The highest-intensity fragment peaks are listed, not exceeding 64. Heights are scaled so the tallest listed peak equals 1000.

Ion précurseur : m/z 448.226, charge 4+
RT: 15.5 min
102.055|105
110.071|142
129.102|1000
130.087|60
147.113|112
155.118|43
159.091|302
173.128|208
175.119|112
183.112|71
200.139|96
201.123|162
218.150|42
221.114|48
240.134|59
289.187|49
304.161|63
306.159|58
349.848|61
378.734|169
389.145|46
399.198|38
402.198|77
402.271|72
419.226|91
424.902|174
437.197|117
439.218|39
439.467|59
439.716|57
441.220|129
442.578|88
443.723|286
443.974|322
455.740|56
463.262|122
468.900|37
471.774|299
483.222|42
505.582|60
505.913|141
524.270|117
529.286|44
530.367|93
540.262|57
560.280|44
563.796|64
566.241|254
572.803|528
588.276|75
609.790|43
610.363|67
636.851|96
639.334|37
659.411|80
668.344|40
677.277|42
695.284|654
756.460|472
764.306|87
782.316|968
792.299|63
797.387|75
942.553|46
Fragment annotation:
175.119,y1 +R
304.161,y2 +E
441.220,y3 +H
221.114,y3 2+
668.344,y5 +NL
797.387,y6 +E
399.198,y6 2+
455.740,y7 2+ +L
524.270,y8 2+ +H
349.848,y8 3+
468.900,y11 3+ +DLE
240.134,b2-H2O
483.222,b4-H2O
609.790,b10-H2O 2+
102.055,a1
443.723,prec-H2O 4+
443.974,prec-NH3 4+
110.071,H immonium
Putative peptide: EKQDLEHLENLHER
Confidence: 0.99
Lower-ranked matches: none found
Mods: none; Molecular formula: C75H120N24O27; From protein: Non-specific serine/threonine protein kinase (Amuc_1769, B2UMN1); Position in protein: 269-282; Order not fixed by the main ion series: E1-Q3, D4-E6, N10-L11
Probably mixed in: AKSDWPEKLAAK [z=3] - y1 147.113, b2 200.139, y2 218.150, y3 289.187, b4 402.198, y4 402.271, y5 530.367, b5 588.276, y6 659.411, y7 756.460

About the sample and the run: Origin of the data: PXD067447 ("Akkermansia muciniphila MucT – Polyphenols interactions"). Biological source: Akkermansia muciniphila ATCC BAA-835. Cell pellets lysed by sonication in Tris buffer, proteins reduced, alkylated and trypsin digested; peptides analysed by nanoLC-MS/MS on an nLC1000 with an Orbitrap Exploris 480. Sample conditions: strain: MucT (ATCC BAA-835); material: cells; medium: basal medium; treatment: vehicle control; time: 21 h. The proteins were cleaved with trypsin. Instrument: Orbitrap Exploris 480, HCD.